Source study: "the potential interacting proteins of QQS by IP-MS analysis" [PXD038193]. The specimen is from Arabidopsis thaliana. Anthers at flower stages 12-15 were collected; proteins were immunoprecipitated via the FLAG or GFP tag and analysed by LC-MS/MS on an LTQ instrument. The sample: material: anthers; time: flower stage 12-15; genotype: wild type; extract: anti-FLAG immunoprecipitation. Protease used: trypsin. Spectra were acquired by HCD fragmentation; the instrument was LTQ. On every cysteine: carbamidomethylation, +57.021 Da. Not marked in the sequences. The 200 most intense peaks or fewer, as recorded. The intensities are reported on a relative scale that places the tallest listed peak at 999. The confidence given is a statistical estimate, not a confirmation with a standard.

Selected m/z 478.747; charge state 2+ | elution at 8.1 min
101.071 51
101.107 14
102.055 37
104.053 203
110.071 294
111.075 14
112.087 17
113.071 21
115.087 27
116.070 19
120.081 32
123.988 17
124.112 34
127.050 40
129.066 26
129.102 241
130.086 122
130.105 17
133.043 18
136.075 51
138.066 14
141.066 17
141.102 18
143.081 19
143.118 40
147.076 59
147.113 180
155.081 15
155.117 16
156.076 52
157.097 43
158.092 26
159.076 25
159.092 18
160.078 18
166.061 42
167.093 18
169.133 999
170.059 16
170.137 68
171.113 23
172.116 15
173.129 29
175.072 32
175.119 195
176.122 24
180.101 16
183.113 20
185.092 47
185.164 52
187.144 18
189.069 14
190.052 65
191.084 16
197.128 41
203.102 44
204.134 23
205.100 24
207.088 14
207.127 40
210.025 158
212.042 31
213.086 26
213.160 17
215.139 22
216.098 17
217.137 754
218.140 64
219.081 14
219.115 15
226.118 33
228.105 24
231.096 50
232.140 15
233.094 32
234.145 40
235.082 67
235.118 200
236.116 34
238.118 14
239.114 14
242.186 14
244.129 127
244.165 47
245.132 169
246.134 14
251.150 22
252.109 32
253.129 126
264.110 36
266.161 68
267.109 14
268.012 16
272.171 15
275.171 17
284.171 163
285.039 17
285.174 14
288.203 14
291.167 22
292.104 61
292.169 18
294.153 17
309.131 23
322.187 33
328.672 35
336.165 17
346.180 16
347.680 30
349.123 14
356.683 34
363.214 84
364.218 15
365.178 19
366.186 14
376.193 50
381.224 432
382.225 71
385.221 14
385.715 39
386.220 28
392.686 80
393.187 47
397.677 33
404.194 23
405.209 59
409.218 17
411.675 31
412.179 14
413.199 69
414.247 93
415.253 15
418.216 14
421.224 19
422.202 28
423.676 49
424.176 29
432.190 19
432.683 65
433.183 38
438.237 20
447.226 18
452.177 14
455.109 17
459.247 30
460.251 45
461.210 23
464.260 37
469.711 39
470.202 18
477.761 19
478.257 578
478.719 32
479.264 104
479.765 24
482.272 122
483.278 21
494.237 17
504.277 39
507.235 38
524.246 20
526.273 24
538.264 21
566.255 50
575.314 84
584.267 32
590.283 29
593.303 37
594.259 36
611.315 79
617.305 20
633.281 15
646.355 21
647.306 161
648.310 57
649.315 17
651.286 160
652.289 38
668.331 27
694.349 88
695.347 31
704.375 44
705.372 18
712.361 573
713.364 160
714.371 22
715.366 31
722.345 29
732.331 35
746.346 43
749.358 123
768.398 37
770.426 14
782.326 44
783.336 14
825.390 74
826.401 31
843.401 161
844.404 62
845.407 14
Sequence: LMTETPHK
Assignment confidence: 99%
Competing matches: n/a
PTMs: none
Molecular formula: C41H69N11O13S
Calculated monoisotopic mass: 955.4797 Da
Bonds covered: 7 of 7
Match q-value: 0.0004
Neutral mass: 955.479 Da
Residues the ladder does not order: none
What each peak is:
- y1, 147.113
- y2, 284.171
- y3, 381.224
- y4, 482.272
- y5, 611.315
- y6, 712.361
- y6^2, 356.683
- y7, 843.401
- y7^2, 422.202
- b2, 245.132
- b3, 346.180
- y1-18, 129.102
- y1-17, 130.086
- y2-18, 266.161
- y3-18, 363.214
- y4-18, 464.260
- y5-18, 593.303
- y6-18, 694.349
- y6-18^2, 347.680
- y7-18, 825.390
- y7-18^2, 413.199
- a2, 217.137
- int TE-28, 203.102
- int MT-28, 205.100
- int TE-18, 213.086
- int TE, 231.096
- int MT, 233.094
- int PH, 235.118
- int TPH, 336.165
- imm(K), 101.107
- imm(E), 102.055
- imm(M), 104.053
- imm(H), 110.071
- imm(H) isotope, 111.075
- y1-18 isotope, 130.105
- a2 isotope, 218.140
- b2 isotope, 246.134
- y2 isotope, 285.174
- y3-18 isotope, 364.218
- y3 isotope, 382.225
- y4 isotope, 483.278
- y6-18 isotope, 695.347
- y6 isotope, 713.364
- y6 2nd isotope, 714.371
- y7-18 isotope, 826.401
- y7 isotope, 844.404
- y7 2nd isotope, 845.407